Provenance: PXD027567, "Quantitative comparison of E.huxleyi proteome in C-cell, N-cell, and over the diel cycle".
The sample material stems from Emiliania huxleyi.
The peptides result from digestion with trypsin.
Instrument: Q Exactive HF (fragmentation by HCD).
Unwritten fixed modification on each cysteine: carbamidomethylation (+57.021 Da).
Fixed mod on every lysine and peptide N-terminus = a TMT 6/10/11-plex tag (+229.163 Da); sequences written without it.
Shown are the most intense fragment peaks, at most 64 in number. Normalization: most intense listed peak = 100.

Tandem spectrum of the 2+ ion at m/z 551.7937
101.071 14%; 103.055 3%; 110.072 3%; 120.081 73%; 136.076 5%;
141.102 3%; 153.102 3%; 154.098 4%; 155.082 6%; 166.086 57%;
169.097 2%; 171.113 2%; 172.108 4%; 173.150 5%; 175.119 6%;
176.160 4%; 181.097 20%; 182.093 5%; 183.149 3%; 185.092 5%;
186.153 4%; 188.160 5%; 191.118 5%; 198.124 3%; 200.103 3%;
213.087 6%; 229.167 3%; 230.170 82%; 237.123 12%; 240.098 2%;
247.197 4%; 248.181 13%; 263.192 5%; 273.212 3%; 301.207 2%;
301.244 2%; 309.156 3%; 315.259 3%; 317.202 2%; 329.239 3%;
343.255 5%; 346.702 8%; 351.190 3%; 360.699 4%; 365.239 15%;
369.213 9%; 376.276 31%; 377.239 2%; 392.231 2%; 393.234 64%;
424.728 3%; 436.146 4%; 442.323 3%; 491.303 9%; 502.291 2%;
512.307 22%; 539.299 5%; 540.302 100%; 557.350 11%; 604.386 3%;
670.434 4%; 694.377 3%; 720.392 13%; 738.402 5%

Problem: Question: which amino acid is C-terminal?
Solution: That is phenylalanine (F).

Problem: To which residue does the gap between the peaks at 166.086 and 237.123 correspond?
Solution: The separation is 71.037, consistent with alanine (A) at residue mass 71.037.

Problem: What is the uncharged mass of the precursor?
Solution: Using (m/z − 1.00728) × 2, the mass is 1101.573 Da.

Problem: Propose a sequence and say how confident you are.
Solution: YFPTQAF (probable, 95%)

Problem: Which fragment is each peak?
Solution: imm(Q) = 101.071 | imm(F) = 120.081 | imm(Y) = 136.076 | y1 = 166.086 | internal QA-CO = 172.108 | internal QA = 200.103 | cleaved tag = 230.170 | y2 = 237.123 | a1 = 365.239 | b1 = 393.234 | a2 = 512.307 | b2 = 540.302 | b4-H2O = 720.392 | b4 = 738.402

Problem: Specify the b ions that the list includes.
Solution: b1, b2 and b4.